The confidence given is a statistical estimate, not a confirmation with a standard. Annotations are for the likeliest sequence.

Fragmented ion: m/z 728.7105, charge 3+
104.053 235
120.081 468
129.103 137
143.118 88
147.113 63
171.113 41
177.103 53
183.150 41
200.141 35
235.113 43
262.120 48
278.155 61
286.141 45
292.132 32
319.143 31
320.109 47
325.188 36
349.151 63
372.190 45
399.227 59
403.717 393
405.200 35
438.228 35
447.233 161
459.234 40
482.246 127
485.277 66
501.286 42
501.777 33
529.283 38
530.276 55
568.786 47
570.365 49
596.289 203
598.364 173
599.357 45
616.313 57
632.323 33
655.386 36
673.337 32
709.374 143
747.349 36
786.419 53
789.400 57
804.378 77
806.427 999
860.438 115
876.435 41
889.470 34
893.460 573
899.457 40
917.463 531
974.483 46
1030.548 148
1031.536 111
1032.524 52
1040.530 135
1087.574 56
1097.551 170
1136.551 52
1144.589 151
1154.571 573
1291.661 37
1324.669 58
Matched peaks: imm M (104.053); imm F (120.081); y1-H2O (129.103); int GI-CO (143.118); y1 (147.113); int GI (171.113); b2 (200.141); int GGF (262.120); y2 (278.155); int GDL (286.141); int GFS (292.132); int NGF (319.143); int MMG (320.109); int PLN (325.188); int GGFS (349.151); b4 (372.190); int GDLI (399.227); y7++ (403.717); y8-H2O++ (438.228); y8++ (447.233); b9++ (459.234); y4 (482.246); b5 (485.277); int PLNGF (529.283); y11-H2O++ (568.786); a6 (570.365); y5 (596.289); b6 (598.364); y6 (709.374); y7-NH3 (789.400); y7 (806.427); b8 (860.438); y8-NH3 (876.435); a9 (889.470); y8 (893.460); b9-H2O (899.457); b9 (917.463); b10 (1030.548); y9 (1040.530); b11 (1087.574); y10 (1097.551); y11-H2O (1136.551); b12 (1144.589); y11 (1154.571); b13 (1291.661); y13 (1324.669)
Matches: {"AKGDLIMMGIGGFSPLNGFMK": "high"}
Calculated mass: 2183.0941 Da | Explained intensity: 89% | Backbone bonds with an ion: 16 of 20 | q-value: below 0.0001 | Neutral mass: 2183.110 Da

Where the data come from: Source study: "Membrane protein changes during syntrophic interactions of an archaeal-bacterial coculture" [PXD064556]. Species in the dataset: Nitratidesulfovibrio vulgaris str. Hildenborough and Methanococcus maripaludis S2. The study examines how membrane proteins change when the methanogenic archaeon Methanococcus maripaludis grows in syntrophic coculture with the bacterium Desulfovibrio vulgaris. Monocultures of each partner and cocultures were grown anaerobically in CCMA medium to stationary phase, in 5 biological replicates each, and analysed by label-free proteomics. The sample: material: whole cells; medium: CCMA medium, anaerobic, 37 °C; time: stationary phase. The protein sample was treated with trypsin for digestion. The measurements used Orbitrap Exploris 480 as the mass spectrometer and HCD for fragmentation.